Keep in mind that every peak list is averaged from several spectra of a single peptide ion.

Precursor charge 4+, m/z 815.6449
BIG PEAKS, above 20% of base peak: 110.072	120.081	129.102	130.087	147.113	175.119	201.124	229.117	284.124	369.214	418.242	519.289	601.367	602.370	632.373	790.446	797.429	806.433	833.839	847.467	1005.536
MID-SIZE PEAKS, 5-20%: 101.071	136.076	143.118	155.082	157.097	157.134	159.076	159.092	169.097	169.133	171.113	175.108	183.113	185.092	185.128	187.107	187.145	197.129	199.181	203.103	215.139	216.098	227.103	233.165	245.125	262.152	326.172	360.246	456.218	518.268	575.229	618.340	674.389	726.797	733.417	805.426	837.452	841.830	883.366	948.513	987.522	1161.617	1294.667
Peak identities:
* 101.071 = imm. Q
* 120.081 = imm. F
* 159.092 = imm. W
* 175.119 = y1
* 216.098 = internal GTG
* 245.125 = y2-NH3
* 262.152 = y2
* 418.242 = y4
* 519.289 = y5
* 632.373 = y6
* 733.417 = y7
* 790.446 = y8
* 847.467 = y9
* 948.513 = y10
* 987.522 = y11-H2O
* 1005.536 = y11
* 1161.617 = y13
Ranking:
1. (bio)-GPEIWEDTDGQVDVFIAGVGTGGTLTGVSR | 0.90
Modifications: biotinylation on the N-terminus
Formula: C142H219N37O49S
Monoisotopic mass: 3258.5503 Da
Explained intensity: 37%
Source protein: Cysteine synthase A (cysK, P0ABK5)
Organism: Escherichia coli

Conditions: Species of origin: Escherichia coli. Ion dissociation was performed by HCD.